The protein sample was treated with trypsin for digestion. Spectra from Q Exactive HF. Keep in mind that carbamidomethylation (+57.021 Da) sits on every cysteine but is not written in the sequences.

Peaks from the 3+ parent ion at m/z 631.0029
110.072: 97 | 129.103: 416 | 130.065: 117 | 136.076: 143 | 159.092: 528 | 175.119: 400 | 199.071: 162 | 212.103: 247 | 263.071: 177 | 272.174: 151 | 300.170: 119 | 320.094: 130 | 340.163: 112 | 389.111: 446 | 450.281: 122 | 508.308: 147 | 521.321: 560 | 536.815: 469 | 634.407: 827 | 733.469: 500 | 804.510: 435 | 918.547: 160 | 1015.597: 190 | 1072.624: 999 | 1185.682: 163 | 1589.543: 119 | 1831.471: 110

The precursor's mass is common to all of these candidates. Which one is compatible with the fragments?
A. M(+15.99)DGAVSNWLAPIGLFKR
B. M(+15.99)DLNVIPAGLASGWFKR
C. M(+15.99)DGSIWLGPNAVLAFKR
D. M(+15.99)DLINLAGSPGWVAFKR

It is C, M(+15.99)DGSIWLGPNAVLAFKR.

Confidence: very strong
Assigned peaks: 159.092 (imm. W); 175.119 (y1); 199.071 (b2-CH4SO); 212.103 (PN internal); 263.071 (b2); 272.174 (IW-CO internal); 300.170 (IW internal); 320.094 (b3); 340.163 (GPNA internal); 389.111 (b4-H2O); 450.281 (y3); 508.308 (y9++); 521.321 (y4); 536.815 (y10++); 634.407 (y5); 733.469 (y6); 804.510 (y7); 918.547 (y8); 1015.597 (y9); 1072.624 (y10)